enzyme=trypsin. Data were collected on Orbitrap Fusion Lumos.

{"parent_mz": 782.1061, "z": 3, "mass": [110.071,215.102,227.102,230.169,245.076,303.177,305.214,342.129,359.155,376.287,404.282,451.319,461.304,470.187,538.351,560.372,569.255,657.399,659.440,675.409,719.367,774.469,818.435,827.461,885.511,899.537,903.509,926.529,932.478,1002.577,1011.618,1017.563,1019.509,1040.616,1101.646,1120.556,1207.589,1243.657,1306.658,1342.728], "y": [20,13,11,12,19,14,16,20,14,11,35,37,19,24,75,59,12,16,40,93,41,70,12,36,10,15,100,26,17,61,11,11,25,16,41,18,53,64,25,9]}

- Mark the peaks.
  110.07 imm(H); 215.10 internal-VD; 227.10 internal-PE; 245.08 internal-DE; 305.21 cleaved tag; 342.13 internal-PED; 376.29 a1; 404.28 b1; 451.32 y1; 461.30 b2; 470.19 internal-PEDQ; 538.35 y2; 560.37 b3; 569.26 internal-PEDQV; 657.40 y3-H2O; 659.44 b4; 675.41 y3; 774.47 b5; 903.51 b6; 1002.58 b7; 1017.56 y6; 1101.65 b8; 1243.66 y8; 1342.73 y9

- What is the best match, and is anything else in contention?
    (tmtpro)-VGVVDEVVPEDQVHSK(tmtpro), 0.99

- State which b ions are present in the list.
  b1, b2, b3, b4, b5, b6, b7 and b8.